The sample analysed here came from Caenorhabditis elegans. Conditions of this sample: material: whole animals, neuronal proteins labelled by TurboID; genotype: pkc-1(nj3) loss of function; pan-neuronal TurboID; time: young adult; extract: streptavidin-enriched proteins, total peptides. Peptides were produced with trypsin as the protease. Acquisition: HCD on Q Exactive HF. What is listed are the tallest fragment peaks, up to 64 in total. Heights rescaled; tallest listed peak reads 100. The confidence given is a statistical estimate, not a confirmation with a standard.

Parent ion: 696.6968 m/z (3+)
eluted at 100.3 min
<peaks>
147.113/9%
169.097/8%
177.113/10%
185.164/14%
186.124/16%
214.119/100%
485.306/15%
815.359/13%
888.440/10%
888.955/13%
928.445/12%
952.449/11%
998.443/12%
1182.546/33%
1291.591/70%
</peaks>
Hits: {"VNVSGVKIPEHINDEYFK": "90%"}
Share of listed intensity explained: 70% | From protein: Large ribosomal subunit protein eL6 (rpl-6, P47991) | Species: Caenorhabditis elegans | Measured neutral mass: 2087.069 Da | Residues whose order the peaks leave open: V1-N2, S4-I8, P9-H11, N13-F17
Peaks accounted for:
- y1, 147.113
- a2, 186.124
- b2, 214.119
- y6, 815.359
- y15++, 888.440
- b16-H2O++, 888.955
- y7, 928.445
- y10, 1291.591